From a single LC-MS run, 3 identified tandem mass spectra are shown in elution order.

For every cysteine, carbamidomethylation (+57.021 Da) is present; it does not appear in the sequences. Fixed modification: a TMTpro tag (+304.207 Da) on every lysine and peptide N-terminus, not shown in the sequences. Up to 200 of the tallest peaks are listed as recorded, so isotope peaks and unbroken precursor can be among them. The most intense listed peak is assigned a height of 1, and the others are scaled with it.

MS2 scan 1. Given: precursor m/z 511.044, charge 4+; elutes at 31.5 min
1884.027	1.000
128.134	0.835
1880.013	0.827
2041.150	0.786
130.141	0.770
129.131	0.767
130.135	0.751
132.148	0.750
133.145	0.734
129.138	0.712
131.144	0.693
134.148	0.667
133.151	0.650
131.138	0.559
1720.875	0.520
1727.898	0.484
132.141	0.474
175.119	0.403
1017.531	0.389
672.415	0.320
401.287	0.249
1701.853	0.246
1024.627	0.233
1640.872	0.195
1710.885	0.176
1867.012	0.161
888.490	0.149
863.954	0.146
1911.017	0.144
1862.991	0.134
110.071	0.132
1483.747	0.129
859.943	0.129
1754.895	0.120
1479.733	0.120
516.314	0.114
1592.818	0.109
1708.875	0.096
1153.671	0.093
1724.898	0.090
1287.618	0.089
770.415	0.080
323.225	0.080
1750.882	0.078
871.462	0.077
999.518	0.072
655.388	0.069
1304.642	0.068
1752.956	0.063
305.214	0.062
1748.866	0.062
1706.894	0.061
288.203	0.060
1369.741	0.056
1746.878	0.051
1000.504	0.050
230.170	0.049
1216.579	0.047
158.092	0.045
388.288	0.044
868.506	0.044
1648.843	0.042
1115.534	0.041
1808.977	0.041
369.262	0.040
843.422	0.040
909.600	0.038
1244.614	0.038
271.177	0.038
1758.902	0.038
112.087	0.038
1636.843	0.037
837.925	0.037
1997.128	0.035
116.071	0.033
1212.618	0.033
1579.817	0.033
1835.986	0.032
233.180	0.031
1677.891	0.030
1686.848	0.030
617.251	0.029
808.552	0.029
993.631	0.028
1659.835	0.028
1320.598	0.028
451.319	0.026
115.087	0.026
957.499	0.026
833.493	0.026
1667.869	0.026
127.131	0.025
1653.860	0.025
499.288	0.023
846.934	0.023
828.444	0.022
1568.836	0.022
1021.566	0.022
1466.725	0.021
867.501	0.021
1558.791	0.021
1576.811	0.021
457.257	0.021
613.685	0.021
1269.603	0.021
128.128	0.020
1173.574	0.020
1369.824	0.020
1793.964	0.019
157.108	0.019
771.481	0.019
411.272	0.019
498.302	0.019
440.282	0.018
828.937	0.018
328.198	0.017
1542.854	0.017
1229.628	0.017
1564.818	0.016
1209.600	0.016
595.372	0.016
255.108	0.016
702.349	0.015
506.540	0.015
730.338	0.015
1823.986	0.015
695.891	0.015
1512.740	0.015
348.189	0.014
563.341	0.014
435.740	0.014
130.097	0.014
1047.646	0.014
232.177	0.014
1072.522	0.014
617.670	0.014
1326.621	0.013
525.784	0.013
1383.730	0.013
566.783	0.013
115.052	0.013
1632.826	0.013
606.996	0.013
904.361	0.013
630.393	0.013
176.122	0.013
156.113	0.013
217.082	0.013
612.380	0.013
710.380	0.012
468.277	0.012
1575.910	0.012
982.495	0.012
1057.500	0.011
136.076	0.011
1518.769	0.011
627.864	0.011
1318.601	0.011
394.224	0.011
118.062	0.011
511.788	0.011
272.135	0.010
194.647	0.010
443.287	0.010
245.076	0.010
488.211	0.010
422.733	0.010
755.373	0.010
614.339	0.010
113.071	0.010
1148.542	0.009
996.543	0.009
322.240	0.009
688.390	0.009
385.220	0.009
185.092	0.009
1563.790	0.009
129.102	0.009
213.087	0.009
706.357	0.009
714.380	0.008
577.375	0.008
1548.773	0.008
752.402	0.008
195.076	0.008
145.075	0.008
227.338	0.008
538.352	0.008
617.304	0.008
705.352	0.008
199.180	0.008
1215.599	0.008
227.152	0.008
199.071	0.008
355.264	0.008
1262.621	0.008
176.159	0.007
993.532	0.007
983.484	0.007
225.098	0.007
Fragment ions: 112.087 [immonium R-NH3] | 127.131 [tag reporter] | 128.128 [tag reporter] | 128.134 [tag reporter] | 129.131 [tag reporter] | 129.138 [tag reporter] | 130.135 [tag reporter] | 130.141 [tag reporter] | 131.138 [tag reporter] | 131.144 [tag reporter] | 132.141 [tag reporter] | 132.148 [tag reporter] | 133.145 [tag reporter] | 133.151 [tag reporter] | 134.148 [tag reporter] | 157.108 [y1-H2O] | 158.092 [y1-NH3] | 175.119 [y1] | 176.122 [y1 iso1] | 271.177 [y2-NH3] | 288.203 [y2] | 305.214 [intact tag] | 328.198 [y5-NH3²⁺] | 369.262 [b1²⁺] | 385.220 [y6-H2O²⁺] | 394.224 [y6²⁺] | 401.287 [y3] | 435.740 [y7-H2O²⁺] | 488.211 [internal TDRD] | 498.302 [y4-H2O] | 499.288 [y4-NH3] | 506.540 [prec-H2O⁴⁺] | 516.314 [y4] | 566.783 [y9²⁺] | 617.304 [y10²⁺] | 627.864 [b6²⁺] | 655.388 [y5-NH3] | 672.415 [y5] | 770.415 [y6-NH3] | 808.552 [b2] | 871.462 [y7-NH3] | 888.490 [y7] | 909.600 [b3] | 999.518 [y8-H2O] | 1000.504 [y8-NH3] | 1017.531 [y8] | 1024.627 [b4] | 1115.534 [y9-NH3] | 1153.671 [b5] | 1215.599 [y10-H2O] | 1216.579 [y10-NH3] | 1287.618 [y11-NH3] | 1304.642 [y11] | 1369.741 [b7] | 1640.872 [b9] | 2041.150 [prec]
Candidate sequences:
- KATDETDRDIIR (0.99)
Theoretical neutral mass: 2040.1461 Da | Cleavages seen: 11 of 11 | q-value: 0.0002 | Organism: Rattus norvegicus | Residues the ladder does not order: none

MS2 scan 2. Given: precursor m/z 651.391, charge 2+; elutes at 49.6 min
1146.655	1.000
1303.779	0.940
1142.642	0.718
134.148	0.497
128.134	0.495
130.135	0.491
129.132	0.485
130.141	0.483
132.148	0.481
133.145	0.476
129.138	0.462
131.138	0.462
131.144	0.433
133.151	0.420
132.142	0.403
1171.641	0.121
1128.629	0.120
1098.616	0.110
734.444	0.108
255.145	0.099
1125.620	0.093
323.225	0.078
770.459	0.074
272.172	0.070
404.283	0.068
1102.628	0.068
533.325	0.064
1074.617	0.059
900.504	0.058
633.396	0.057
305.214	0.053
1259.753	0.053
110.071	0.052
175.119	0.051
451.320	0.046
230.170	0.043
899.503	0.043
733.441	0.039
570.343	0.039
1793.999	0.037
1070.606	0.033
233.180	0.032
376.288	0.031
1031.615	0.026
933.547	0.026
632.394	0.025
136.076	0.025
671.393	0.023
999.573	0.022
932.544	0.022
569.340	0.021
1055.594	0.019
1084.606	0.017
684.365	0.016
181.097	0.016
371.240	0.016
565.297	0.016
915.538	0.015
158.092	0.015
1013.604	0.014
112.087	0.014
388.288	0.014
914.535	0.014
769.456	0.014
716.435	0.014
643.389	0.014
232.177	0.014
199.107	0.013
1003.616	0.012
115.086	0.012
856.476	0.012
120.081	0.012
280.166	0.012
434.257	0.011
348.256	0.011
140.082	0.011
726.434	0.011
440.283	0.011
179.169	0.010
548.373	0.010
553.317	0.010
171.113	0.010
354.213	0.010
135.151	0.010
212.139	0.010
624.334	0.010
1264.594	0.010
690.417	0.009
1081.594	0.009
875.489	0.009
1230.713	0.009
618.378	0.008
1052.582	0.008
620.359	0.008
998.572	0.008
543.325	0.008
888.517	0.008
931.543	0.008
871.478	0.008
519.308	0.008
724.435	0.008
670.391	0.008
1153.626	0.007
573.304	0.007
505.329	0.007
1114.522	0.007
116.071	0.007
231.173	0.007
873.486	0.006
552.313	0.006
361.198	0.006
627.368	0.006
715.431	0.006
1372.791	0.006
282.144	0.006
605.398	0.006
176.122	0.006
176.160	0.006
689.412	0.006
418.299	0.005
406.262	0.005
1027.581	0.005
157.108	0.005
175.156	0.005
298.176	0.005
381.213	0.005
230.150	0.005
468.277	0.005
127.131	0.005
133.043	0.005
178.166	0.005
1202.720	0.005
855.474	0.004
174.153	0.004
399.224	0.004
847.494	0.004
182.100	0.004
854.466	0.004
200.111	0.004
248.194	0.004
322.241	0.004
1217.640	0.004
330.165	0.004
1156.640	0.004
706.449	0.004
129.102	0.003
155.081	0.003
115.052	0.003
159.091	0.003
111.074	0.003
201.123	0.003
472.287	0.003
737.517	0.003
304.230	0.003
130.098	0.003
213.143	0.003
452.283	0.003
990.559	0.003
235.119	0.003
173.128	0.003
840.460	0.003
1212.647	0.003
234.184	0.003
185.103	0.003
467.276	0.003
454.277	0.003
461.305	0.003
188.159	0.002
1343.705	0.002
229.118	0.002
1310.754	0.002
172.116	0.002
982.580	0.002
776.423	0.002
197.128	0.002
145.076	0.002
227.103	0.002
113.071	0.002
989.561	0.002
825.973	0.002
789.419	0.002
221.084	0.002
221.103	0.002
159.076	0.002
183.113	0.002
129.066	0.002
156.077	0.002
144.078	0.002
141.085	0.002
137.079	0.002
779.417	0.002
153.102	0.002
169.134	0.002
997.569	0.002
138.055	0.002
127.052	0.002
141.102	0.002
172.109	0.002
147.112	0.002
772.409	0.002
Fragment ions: 112.087 [immonium R-NH3] | 127.131 [tag reporter] | 128.134 [tag reporter] | 129.132 [tag reporter] | 129.138 [tag reporter] | 130.135 [tag reporter] | 130.141 [tag reporter] | 131.138 [tag reporter] | 131.144 [tag reporter] | 132.142 [tag reporter] | 132.148 [tag reporter] | 133.145 [tag reporter] | 133.151 [tag reporter] | 134.148 [tag reporter] | 135.151 [tag reporter] | 157.108 [y1-H2O] | 158.092 [y1-NH3] | 175.119 [y1] | 176.122 [y1 iso1] | 255.145 [y2-NH3] | 272.172 [y2] | 305.214 [intact tag] | 354.213 [y3-NH3] | 371.240 [y3] | 376.288 [a1] | 404.283 [b1] | 454.277 [y4-H2O] | 472.287 [y4] | 505.329 [a2] | 533.325 [b2] | 552.313 [y5-NH3] | 569.340 [y5] | 632.394 [b3] | 670.391 [y6] | 715.431 [b4-H2O] | 733.441 [b4] | 769.456 [y7] | 931.543 [b6]
Candidate sequences:
- VEVTPTVPR (0.90)
Theoretical neutral mass: 1300.7675 Da | Cleavages seen: 8 of 8 | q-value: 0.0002 | Organism: Rattus norvegicus | Residues the ladder does not order: none

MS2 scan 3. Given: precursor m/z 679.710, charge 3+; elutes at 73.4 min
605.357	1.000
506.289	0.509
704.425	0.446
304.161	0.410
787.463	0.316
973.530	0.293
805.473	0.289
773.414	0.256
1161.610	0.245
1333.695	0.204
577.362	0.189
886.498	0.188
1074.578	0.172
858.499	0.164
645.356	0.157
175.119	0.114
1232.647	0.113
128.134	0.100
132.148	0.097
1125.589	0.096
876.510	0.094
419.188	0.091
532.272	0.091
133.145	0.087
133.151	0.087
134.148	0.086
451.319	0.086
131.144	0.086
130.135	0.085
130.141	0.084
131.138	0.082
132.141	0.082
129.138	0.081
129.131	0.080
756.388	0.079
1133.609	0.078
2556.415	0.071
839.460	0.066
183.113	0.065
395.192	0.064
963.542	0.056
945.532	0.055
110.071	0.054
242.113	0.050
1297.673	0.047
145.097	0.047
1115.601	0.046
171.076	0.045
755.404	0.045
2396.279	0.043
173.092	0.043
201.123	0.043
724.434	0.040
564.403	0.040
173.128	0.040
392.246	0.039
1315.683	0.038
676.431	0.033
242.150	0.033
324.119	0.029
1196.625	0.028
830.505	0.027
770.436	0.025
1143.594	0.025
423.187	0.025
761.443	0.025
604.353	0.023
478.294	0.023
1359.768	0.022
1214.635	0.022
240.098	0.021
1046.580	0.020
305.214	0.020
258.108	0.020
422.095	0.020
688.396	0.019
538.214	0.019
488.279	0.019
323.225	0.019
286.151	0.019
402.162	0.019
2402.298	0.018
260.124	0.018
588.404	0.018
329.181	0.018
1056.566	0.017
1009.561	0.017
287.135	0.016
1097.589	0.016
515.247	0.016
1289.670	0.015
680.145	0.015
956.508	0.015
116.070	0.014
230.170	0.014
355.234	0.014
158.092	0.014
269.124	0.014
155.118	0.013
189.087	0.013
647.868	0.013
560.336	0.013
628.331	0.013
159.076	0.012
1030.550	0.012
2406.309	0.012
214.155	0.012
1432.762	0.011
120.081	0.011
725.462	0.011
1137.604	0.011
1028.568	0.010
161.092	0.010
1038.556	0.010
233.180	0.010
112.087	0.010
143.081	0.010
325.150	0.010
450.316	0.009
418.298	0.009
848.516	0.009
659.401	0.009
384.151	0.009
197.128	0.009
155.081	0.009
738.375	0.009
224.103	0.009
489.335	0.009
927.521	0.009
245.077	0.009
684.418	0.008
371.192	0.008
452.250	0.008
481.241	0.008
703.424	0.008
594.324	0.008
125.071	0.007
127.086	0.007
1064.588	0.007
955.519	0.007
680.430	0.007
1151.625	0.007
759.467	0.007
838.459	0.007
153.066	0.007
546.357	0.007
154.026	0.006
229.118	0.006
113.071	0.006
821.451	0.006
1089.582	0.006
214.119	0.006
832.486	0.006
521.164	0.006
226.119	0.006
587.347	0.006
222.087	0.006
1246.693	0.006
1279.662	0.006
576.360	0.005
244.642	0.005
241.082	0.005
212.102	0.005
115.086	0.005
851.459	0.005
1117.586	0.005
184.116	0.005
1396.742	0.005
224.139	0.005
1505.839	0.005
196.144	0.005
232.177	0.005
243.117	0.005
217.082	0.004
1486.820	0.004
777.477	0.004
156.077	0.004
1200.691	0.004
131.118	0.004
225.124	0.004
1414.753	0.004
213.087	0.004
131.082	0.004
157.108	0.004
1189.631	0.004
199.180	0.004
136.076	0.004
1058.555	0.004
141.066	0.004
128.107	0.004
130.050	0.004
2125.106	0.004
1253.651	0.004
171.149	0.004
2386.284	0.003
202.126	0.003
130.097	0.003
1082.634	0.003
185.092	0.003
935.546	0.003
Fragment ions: 112.087 [immonium R-NH3] | 128.134 [tag reporter] | 129.131 [tag reporter] | 129.138 [tag reporter] | 130.135 [tag reporter] | 130.141 [tag reporter] | 131.082 [internal AS-CO] | 131.138 [tag reporter] | 131.144 [tag reporter] | 132.141 [tag reporter] | 132.148 [tag reporter] | 133.145 [tag reporter] | 133.151 [tag reporter] | 134.148 [tag reporter] | 141.066 [internal AS-H2O] | 145.097 [internal TA-CO] | 155.081 [internal TA-H2O] | 157.108 [y1-H2O] | 158.092 [y1-NH3] | 159.076 [internal AS] | 161.092 [internal ST-CO] | 171.076 [internal ST-H2O] | 173.092 [internal TA] | 173.128 [internal VT-CO] | 175.119 [y1] | 183.113 [internal VT-H2O] | 184.116 [internal VT-H2O iso1] | 189.087 [internal ST] | 201.123 [internal VT] | 202.126 [internal VT iso1] | 214.119 [internal NV] | 214.155 [internal IQ-CO] | 217.082 [internal DE-CO] | 229.118 [internal LD] | 242.113 [internal TAS-H2O] | 242.150 [internal IQ] | 243.117 [internal TAS-H2O iso1] | 245.077 [internal DE] | 260.124 [internal TAS] | 286.151 [y2-H2O] | 287.135 [y2-NH3] | 304.161 [y2] | 305.214 [intact tag] | 329.181 [internal SIQ] | 355.234 [internal IQL] | 392.246 [b1] | 402.162 [y3-NH3] | 419.188 [y3] | 478.294 [a2] | 488.279 [b2-H2O] | 506.289 [b2] | 515.247 [y4-NH3] | 532.272 [y4] | 577.362 [a3] | 587.347 [b3-H2O] | 605.357 [b3] | 628.331 [y5-NH3] | 645.356 [y5] | 676.431 [a4] | 704.425 [b4] | 755.404 [y6-H2O] | 756.388 [y6-NH3] | 773.414 [y6] | 777.477 [a5] | 787.463 [b5-H2O] | 805.473 [b5] | 848.516 [a6] | 858.499 [b6-H2O] | 876.510 [b6] | 886.498 [y7] | 935.546 [a7] | 945.532 [b7-H2O] | 955.519 [y8-H2O] | 956.508 [y8-NH3] | 963.542 [b7] | 973.530 [y8] | 1046.580 [b8-H2O] | 1056.566 [y9-H2O] | 1064.588 [b8] | 1074.578 [y9] | 1133.609 [b9-H2O] | 1143.594 [y10-H2O] | 1151.625 [b9] | 1161.610 [y10] | 1214.635 [y11-H2O] | 1232.647 [y11] | 1246.693 [b10-H2O] | 1315.683 [y12-H2O] | 1333.695 [y12] | 1414.753 [y13-H2O] | 1432.762 [y13] | 1505.839 [b12]
Candidate sequences:
- SNVVTASTSIQLLDER (0.99)
Theoretical neutral mass: 2036.1074 Da | Cleavages seen: 15 of 15 | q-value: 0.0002 | Organism: Rattus norvegicus | Residues the ladder does not order: none

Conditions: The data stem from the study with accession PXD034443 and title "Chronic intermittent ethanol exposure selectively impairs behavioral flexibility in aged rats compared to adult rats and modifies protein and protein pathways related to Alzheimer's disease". Sample species: Rattus norvegicus. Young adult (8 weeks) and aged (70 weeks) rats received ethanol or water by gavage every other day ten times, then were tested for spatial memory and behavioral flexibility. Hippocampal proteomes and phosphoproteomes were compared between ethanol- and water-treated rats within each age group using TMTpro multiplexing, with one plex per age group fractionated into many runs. Digested with trypsin. Instrument of acquisition: Q Exactive HF.